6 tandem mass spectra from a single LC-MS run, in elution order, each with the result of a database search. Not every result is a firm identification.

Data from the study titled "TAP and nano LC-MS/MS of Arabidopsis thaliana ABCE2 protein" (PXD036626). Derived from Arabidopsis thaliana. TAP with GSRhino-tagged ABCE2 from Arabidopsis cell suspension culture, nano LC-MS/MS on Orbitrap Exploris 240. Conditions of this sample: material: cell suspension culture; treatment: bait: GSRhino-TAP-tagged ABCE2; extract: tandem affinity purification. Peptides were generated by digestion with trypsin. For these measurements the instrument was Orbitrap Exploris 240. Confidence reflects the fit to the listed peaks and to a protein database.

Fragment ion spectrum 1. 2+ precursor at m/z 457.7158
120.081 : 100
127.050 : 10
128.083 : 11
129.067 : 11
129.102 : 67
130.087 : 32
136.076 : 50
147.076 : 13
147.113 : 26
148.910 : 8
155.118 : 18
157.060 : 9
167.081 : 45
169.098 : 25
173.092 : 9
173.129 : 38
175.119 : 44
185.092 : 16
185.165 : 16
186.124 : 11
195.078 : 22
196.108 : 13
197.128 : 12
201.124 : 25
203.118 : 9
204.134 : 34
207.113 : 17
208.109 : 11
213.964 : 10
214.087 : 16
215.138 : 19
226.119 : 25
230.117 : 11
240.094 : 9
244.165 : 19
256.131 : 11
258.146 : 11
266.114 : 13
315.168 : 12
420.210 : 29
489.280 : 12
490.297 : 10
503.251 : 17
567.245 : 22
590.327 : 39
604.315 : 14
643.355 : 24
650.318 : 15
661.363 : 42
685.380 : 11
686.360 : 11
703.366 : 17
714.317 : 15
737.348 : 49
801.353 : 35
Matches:
1. LSFM[Oxidation]SEGK (0.99)
Residues whose order the peaks leave open: S5-E6
Ion assignments:
120.081: imm. F
129.102: y1-H2O
737.348: y7-CH4SO
173.129: a2
801.353: y7
204.134: y2
130.087: y1-NH3
420.210: y4
147.113: y1
201.124: b2
567.245: y5
503.251: y5-CH4SO
650.318: y6-CH4SO
714.317: y6
315.168: y3-H2O
186.124: y2-H2O

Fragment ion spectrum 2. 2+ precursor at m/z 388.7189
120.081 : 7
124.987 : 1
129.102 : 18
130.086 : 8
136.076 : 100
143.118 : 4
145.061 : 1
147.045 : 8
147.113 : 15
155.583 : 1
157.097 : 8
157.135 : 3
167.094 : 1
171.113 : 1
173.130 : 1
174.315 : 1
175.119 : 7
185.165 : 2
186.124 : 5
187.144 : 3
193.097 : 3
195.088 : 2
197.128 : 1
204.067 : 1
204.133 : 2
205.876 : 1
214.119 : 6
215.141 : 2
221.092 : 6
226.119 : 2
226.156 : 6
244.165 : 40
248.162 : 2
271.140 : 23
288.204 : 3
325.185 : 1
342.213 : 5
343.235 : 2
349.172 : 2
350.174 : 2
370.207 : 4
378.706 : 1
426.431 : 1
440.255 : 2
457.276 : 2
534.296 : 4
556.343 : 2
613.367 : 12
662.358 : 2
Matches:
1. YGVNVPK (0.99)
Residues whose order the peaks leave open: none
Ion assignments:
136.076: imm. Y
244.165: y2
271.140: internal-GVN
129.102: y1-H2O
147.113: y1
613.367: y6
130.086: y1-NH3
157.097: internal-GV
221.092: b2
226.156: y2-H2O
214.119: internal-VN
186.124: internal-VN-CO
370.207: internal-GVNV
193.097: a2
556.343: y5
457.276: y4
343.235: y3
440.255: y4-NH3
197.128: internal-VP

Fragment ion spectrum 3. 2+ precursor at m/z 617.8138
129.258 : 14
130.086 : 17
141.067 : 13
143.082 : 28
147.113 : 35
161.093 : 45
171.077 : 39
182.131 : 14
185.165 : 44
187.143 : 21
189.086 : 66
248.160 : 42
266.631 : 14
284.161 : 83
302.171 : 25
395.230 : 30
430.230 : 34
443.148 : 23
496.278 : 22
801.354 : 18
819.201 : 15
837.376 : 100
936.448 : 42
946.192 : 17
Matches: unassigned

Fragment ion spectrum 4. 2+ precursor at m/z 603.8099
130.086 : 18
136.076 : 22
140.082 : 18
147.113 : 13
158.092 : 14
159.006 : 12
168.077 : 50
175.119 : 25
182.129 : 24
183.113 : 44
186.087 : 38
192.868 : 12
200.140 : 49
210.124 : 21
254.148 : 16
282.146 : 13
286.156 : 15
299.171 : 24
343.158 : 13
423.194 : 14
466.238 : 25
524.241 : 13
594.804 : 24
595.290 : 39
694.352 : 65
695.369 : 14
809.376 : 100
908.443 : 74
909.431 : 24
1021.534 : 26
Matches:
1. QGIVDVEYQR (0.99)
Residues whose order the peaks leave open: Q1-G2, Y8-Q9
Ion assignments:
809.376: y6
908.443: y7
694.352: y5
168.077: b2-H2O
595.290: y4
186.087: b2
1021.534: y8
466.238: y3
175.119: y1
594.804: parent-H2O 2+
299.171: b3
136.076: imm. Y
286.156: y2-NH3
158.092: a2
282.146: b3-NH3

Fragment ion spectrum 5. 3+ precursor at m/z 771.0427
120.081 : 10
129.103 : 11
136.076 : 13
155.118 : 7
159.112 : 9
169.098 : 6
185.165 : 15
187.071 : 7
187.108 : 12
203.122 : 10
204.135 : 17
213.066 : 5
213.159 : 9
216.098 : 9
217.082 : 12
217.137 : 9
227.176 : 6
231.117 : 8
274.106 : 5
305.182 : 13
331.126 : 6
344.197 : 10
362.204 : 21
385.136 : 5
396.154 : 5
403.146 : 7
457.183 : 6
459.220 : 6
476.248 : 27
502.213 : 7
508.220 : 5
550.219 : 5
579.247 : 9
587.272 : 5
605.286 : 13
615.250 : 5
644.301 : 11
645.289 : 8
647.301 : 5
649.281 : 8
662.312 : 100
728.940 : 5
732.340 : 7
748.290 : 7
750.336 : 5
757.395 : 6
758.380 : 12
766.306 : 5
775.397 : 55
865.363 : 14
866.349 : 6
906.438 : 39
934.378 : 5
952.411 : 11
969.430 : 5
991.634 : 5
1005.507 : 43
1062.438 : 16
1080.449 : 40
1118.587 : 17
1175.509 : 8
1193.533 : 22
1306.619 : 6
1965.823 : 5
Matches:
1. VSEGEFTDSQIIVMLGENGTGK (0.99)
Protein's organism: Arabidopsis thaliana; Residues whose order the peaks leave open: V1-S2, E3-E5, S9-Q10, G21-K22
Ion assignments:
662.312: y7
775.397: y8
1005.507: y10
1080.449: b10
906.438: y9
476.248: y5
1193.533: b11
362.204: y4
204.135: y2
1118.587: y11
1062.438: b10-H2O
185.165: internal-IV-CO
865.363: b8
605.286: y6
305.182: y3
187.108: b2
217.082: internal-SE
129.103: y1-H2O
644.301: y7-H2O
203.122: internal-VM-CO
344.197: y4-H2O
120.081: imm. F
216.098: internal-SQ
213.159: internal-IV
159.112: a2
645.289: y7-NH3
231.117: internal-VM
649.281: b6
403.146: internal-SEGE
502.213: b5
187.071: internal-EG
459.220: y5-NH3
1306.619: b12
169.098: b2-H2O
331.126: internal-DSQ
227.176: internal-II
750.336: b7
934.378: b9-H2O
274.106: internal-SEG

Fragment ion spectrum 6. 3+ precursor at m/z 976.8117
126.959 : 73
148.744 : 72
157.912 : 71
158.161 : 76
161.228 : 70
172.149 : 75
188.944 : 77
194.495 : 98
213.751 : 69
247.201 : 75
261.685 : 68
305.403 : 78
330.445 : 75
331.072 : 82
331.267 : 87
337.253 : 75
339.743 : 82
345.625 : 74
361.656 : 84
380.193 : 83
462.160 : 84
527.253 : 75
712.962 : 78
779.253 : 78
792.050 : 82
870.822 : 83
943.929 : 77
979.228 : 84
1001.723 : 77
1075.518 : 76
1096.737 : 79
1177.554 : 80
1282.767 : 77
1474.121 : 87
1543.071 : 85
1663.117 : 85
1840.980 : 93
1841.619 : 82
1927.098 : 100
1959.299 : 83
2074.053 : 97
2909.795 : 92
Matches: unknown